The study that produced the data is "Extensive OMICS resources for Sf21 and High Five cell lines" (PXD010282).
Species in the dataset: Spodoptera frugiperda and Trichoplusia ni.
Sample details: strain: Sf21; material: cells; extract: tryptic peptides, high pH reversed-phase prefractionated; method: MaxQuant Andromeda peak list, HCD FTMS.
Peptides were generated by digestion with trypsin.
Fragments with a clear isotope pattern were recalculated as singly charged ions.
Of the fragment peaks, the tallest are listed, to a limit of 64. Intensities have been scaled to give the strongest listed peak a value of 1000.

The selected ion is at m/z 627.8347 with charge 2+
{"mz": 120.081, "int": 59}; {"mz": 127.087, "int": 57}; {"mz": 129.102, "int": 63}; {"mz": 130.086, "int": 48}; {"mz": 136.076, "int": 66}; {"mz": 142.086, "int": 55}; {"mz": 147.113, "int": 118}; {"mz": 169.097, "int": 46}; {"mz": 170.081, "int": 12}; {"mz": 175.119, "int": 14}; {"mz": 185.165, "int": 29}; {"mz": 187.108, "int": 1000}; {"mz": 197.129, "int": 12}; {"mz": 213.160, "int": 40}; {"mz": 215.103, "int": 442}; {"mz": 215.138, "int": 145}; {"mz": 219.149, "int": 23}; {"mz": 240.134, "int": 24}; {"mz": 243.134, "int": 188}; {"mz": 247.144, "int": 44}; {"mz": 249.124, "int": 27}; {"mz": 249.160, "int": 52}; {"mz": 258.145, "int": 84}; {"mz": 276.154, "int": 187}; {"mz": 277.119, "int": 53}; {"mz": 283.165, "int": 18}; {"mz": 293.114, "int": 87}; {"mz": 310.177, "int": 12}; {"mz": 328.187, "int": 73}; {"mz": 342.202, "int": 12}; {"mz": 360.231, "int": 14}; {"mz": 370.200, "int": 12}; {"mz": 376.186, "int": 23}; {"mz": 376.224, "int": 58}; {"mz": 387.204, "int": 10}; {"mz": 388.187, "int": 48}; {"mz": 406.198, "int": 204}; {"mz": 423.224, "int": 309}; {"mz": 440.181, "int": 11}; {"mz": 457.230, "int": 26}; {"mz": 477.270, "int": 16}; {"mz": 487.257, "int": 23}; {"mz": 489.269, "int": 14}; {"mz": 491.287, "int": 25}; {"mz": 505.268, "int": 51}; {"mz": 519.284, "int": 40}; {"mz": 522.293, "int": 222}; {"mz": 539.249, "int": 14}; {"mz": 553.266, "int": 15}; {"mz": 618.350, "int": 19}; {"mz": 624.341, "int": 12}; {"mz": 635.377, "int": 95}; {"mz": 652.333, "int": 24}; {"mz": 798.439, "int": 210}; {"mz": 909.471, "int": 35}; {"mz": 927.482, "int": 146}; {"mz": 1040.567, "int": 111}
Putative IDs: {"DVLEYIVFEK": "99%"}
Chemical formula: C60H91N11O18
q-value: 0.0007
Neutral mass: 1253.655 Da
Peak assignments:
{"mz": 120.081, "int": 59} <F immonium>; {"mz": 127.087, "int": 57} <none>; {"mz": 129.102, "int": 63} <y1-H2O>; {"mz": 130.086, "int": 48} <y1-NH3>; {"mz": 136.076, "int": 66} <Y immonium>; {"mz": 142.086, "int": 55} <none>; {"mz": 147.113, "int": 118} <y1>; {"mz": 169.097, "int": 46} <none>; {"mz": 170.081, "int": 12} <none>; {"mz": 175.119, "int": 14} <none>; {"mz": 185.165, "int": 29} <internal VL-CO>; {"mz": 187.108, "int": 1000} <a2>; {"mz": 197.129, "int": 12} <none>; {"mz": 213.160, "int": 40} <internal VL>; {"mz": 215.103, "int": 442} <b2>; {"mz": 215.138, "int": 145} <internal LE-CO>; {"mz": 219.149, "int": 23} <internal VF-CO>; {"mz": 240.134, "int": 24} <none>; {"mz": 243.134, "int": 188} <internal LE>; {"mz": 247.144, "int": 44} <internal VF>; {"mz": 249.124, "int": 27} <internal FE-CO>; {"mz": 249.160, "int": 52} <none>; {"mz": 258.145, "int": 84} <y2-H2O>; {"mz": 276.154, "int": 187} <y2>; {"mz": 277.119, "int": 53} <internal FE>; {"mz": 283.165, "int": 18} <none>; {"mz": 293.114, "int": 87} <internal EY>; {"mz": 310.177, "int": 12} <b3-H2O>; {"mz": 328.187, "int": 73} <b3>; {"mz": 342.202, "int": 12} <internal VLE>; {"mz": 360.231, "int": 14} <internal IVF>; {"mz": 370.200, "int": 12} <none>; {"mz": 376.186, "int": 23} <internal VFE>; {"mz": 376.224, "int": 58} <internal YIV>; {"mz": 387.204, "int": 10} <none>; {"mz": 388.187, "int": 48} <none>; {"mz": 406.198, "int": 204} <y3-NH3>; {"mz": 423.224, "int": 309} <y3>; {"mz": 440.181, "int": 11} <none>; {"mz": 457.230, "int": 26} <b4>; {"mz": 477.270, "int": 16} <none>; {"mz": 487.257, "int": 23} <none>; {"mz": 489.269, "int": 14} <internal IVFE>; {"mz": 491.287, "int": 25} <none>; {"mz": 505.268, "int": 51} <y4-NH3>; {"mz": 519.284, "int": 40} <internal LEYI>; {"mz": 522.293, "int": 222} <y4>; {"mz": 539.249, "int": 14} <none>; {"mz": 553.266, "int": 15} <none>; {"mz": 618.350, "int": 19} <y5-NH3>; {"mz": 624.341, "int": 12} <none>; {"mz": 635.377, "int": 95} <y5>; {"mz": 652.333, "int": 24} <none>; {"mz": 798.439, "int": 210} <y6>; {"mz": 909.471, "int": 35} <y7-H2O>; {"mz": 927.482, "int": 146} <y7>; {"mz": 1040.567, "int": 111} <y8>